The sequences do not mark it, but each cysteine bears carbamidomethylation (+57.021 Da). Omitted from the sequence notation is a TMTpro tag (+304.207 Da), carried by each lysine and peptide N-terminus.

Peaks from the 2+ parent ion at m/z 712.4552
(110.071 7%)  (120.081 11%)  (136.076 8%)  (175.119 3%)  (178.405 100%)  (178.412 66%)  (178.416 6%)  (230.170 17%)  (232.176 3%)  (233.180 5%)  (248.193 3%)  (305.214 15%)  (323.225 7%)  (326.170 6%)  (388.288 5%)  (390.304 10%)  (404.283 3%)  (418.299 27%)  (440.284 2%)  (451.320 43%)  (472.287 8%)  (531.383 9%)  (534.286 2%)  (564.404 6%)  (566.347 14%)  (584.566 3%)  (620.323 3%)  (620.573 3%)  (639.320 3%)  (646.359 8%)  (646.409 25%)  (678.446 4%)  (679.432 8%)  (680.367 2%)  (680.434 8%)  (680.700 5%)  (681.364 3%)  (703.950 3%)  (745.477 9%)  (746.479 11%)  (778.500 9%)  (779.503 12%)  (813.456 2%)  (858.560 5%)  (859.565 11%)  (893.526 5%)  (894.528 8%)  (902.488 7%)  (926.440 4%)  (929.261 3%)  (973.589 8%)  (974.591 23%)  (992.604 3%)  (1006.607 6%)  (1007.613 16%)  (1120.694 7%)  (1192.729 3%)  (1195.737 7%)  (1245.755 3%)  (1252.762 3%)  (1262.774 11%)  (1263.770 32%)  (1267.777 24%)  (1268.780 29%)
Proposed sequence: ILDVLDK
Match probability: 95%
PTMs: only the fixed ones
Elemental formula: C53[13C]14H116N10[15N]4O18
Precursor error: +1.1 ppm
Backbone bonds with an ion: 6 of 6
Observed mass: 1422.896 Da
Identified fragments:
| m/z | ion |
|---|---|
| 451.32 | y1 |
| 418.30 | b1 |
| 646.41 | b3 |
| 305.21 | intact tag |
| 566.35 | y2 |
| 390.30 | a1 |
| 531.38 | b2 |
| 745.48 | b4 |
| 778.50 | y4 |
| 679.43 | y3 |
| 973.59 | b6 |
| 1006.61 | y6 |
| 858.56 | b5 |
| 893.53 | y5 |

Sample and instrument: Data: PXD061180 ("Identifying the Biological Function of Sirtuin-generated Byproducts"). organism=Homo sapiens. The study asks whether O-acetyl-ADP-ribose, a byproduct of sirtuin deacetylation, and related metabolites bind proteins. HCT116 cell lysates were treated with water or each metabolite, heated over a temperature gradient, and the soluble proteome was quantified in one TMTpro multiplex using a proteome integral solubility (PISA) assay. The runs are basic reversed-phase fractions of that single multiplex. Recorded for this sample: strain: HCT116; material: cell lysate; extract: soluble fraction after 48-58 °C heat gradient; multiplexed treatments: water control, O-acetyl-ADP-ribose, ADP-ribose, nicotinamide, NAD, AMP (1 mM each). Cleavage enzyme: trypsin. These are HCD spectra acquired on Orbitrap Fusion Lumos.